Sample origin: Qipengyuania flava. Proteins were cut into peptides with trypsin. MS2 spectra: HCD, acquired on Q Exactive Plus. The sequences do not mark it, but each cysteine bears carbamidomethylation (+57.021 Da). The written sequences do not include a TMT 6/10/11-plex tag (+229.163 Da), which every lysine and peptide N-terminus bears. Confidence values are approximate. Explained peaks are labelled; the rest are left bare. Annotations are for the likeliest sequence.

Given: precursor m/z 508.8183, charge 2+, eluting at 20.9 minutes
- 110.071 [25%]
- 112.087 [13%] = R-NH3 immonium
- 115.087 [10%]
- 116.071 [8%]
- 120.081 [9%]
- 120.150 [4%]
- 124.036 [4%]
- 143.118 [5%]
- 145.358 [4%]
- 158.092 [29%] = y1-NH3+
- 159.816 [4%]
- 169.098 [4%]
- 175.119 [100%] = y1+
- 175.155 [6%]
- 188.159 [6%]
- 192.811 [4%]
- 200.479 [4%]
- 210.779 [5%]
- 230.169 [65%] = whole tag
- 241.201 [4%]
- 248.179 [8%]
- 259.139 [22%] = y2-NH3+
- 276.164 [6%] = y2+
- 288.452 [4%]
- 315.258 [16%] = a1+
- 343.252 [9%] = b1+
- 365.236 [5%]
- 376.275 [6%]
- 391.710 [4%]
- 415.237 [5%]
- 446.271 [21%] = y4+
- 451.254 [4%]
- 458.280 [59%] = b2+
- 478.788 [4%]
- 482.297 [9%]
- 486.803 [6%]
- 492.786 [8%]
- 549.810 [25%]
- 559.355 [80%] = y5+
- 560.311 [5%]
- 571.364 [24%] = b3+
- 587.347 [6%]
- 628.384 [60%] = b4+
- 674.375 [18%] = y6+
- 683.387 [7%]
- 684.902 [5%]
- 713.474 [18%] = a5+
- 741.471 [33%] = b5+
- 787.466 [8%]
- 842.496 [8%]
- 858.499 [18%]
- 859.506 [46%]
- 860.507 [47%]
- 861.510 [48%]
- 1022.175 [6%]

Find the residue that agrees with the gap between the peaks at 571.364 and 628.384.
Observed 57.020, residue mass 57.021, matched to glycine (G).

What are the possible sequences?
IDLGLTR
How sure: very high

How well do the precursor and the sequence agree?
The calculated m/z equals 508.8187; accordingly, the error equals -0.8 ppm.

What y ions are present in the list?
y1, y2, y4, y5 and y6.

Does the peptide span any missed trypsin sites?
The peptide contains none.